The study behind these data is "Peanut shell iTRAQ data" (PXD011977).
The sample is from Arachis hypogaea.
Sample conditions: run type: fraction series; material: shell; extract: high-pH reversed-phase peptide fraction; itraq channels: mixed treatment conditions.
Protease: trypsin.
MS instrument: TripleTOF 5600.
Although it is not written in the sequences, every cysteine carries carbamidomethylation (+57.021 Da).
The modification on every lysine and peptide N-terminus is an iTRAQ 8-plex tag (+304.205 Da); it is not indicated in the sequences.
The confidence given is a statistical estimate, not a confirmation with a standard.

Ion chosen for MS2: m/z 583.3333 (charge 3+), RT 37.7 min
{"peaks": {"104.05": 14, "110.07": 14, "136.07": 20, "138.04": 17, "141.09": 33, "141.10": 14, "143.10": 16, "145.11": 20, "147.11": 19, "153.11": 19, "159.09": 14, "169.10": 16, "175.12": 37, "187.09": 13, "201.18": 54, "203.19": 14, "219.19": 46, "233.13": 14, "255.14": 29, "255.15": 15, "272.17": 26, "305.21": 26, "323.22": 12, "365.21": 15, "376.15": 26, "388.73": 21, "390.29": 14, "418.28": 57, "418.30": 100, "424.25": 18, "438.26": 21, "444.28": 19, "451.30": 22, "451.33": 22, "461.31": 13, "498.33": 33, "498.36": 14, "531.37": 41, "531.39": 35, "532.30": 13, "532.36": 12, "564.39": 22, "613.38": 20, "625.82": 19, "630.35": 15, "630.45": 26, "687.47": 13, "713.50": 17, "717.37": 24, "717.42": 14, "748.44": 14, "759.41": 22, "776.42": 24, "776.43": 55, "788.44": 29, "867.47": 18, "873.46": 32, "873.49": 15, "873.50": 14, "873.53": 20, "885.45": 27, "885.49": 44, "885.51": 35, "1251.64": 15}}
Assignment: RWEVPYDLLPR
Assignment confidence: almost certain
Modifications: only the fixed ones | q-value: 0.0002 | Observed mass: 1746.978 Da | Residues whose order the peaks leave open: W2-E3, P5-Y6
Annotated peaks: 175.12 [y1], 272.17 [y2], 498.33 [y4], 613.38 [y5], 873.49 [y7], 461.31 [b1], 776.43 [b3], 388.73 [b3²⁺], 438.26 [b4²⁺], 625.82 [b7²⁺], 255.14 [y2-NH3], 759.41 [b3-NH3], 748.44 [a3], 376.15 [int. PYD], 136.07 [imm(Y)], 159.09 [imm(W)], 305.21 [whole tag]